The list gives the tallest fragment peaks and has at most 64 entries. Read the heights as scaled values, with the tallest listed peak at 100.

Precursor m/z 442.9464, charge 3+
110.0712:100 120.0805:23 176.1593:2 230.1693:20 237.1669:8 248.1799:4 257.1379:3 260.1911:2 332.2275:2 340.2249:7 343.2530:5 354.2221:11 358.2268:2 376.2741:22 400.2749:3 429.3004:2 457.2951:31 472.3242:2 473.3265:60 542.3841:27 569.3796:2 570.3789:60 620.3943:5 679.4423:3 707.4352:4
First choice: [TMT6plex]-LGGLHFPK[TMT6plex]
Match probability: 99%
Calculated mass: 1325.8225 Da | Error: -3.9 ppm | Cleavages seen: 7 of 7 | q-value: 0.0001 | Protein match: THO complex subunit 5 homolog (Thoc5, Q8BKT7) | Observed mass: 1325.817 Da | Order not shown by the fragments: none
Annotation:
| m/z | ion |
|---|---|
| 110.0712 | immonium H |
| 473.3265 | y2 |
| 570.3789 | b4 |
| 457.2951 | b3 |
| 542.3841 | a4 |
| 120.0805 | immonium F |
| 376.2741 | y1 |
| 230.1693 | intact tag |
| 354.2221 | b5++ |
| 237.1669 | y2++ |
| 620.3943 | y3 |
| 343.2530 | b1 |
| 707.4352 | b5 |
| 679.4423 | a5 |
| 400.2749 | b2 |
| 429.3004 | a3 |

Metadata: Species: Mus musculus. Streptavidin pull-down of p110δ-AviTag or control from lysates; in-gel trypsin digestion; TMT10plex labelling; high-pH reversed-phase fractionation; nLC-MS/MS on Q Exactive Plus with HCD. Sample conditions: material: CD4+ T cell blasts; extract: streptavidin affinity purification; mixed: p110δ-AviTag vs control pull-down, unstimulated vs TCR-stimulated. The enzyme used for digestion was trypsin. Instrument = Q Exactive Plus; fragmentation = HCD.